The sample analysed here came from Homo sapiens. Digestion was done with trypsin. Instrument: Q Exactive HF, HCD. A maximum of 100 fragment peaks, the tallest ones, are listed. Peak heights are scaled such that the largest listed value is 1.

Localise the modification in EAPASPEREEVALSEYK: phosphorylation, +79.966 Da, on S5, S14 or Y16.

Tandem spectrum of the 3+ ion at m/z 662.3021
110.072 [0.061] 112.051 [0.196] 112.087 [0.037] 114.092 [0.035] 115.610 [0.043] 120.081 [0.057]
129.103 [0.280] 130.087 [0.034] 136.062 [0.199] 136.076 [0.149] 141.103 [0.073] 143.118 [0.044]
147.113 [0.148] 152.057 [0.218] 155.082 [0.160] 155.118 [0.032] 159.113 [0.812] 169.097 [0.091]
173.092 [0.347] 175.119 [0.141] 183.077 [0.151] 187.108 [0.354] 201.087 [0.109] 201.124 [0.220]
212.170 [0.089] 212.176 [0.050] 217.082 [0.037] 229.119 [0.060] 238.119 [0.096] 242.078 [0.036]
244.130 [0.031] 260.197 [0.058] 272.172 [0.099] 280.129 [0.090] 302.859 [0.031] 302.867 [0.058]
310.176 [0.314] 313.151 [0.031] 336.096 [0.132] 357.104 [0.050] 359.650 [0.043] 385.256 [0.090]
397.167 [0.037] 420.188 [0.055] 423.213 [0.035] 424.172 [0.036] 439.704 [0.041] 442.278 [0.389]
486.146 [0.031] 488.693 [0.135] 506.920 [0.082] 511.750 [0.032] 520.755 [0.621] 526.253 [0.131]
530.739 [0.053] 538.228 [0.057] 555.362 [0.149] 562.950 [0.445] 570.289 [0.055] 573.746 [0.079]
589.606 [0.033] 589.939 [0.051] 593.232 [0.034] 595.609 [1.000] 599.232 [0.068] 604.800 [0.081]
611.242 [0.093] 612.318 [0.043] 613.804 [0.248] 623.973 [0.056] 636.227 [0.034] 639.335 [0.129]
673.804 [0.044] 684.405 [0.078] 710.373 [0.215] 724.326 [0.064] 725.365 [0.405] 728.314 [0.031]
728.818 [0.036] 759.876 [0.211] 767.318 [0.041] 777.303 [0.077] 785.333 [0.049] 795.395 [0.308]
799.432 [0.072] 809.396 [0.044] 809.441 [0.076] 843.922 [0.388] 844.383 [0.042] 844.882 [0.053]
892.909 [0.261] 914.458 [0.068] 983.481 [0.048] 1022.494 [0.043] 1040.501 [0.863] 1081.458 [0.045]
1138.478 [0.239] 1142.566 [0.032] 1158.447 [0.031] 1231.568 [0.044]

The observation of y4 at 526.253, y6 at 710.373 and y12²⁺ at 725.365 is consistent with S5 and inconsistent with S14. The assignment to S5 agrees with y2 at 310.176, y6 at 710.373 and y12²⁺ at 725.365, while the assignment to Y16 does not. site: S5 | peptide: EAPAS[Phospho]PEREEVALSEYK.

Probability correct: 0.99
Annotated peaks: 595.609 y15³⁺, 725.365 y12²⁺, 843.922 y15-H3PO4²⁺, 173.092 a2, 310.176 y2, 795.395 y14-H3PO4²⁺, 129.103 y1-H2O, 892.909 y15²⁺, 710.373 y6, 759.876 y13-H3PO4²⁺, 183.077 b2-H2O, 136.076 imm Y, 147.113 y1, 336.096 internal PAS[Phospho], 526.253 y4, 639.335 y5, 201.087 b2, 280.129 b3-H2O, 809.441 y7, 844.882 y14²⁺ isotope, 612.318 y10²⁺, 844.383 y14²⁺, 112.087 imm R-NH3, 130.087 y1-NH3, 1158.447 b10-H2O